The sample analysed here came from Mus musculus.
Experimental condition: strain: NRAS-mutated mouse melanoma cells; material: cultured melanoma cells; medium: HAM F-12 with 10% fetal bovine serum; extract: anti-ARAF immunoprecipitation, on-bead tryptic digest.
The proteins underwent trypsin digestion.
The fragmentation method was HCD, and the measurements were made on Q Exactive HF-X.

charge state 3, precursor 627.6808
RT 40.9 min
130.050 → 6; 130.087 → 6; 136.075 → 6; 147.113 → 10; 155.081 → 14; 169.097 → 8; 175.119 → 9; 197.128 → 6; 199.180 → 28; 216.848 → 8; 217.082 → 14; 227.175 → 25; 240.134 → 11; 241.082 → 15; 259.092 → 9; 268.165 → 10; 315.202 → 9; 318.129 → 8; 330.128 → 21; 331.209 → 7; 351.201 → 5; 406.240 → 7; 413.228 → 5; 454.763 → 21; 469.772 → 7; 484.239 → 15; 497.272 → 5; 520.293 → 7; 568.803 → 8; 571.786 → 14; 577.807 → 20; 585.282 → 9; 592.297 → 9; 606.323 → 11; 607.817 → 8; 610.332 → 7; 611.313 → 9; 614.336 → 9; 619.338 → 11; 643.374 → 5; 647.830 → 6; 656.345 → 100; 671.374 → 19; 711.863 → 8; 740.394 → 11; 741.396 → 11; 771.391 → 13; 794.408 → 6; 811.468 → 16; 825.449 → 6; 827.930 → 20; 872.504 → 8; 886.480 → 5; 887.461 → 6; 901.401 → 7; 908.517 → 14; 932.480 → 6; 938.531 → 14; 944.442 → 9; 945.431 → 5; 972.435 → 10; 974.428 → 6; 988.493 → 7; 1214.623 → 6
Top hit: ILLTEPPMNPTKNREK 90%
Modified residues: none
Cleavages seen: 5 of 15
Measured neutral mass: 1880.021 Da
Fragment matches:
mz,ion
130.087,y1-NH3
147.113,y1
199.180,a2
227.175,b2
607.817,y10^2
647.830,y11-NH3^2
656.345,y11^2
711.863,y12-H2O^2
771.391,y13^2
827.930,y14^2
1214.623,y10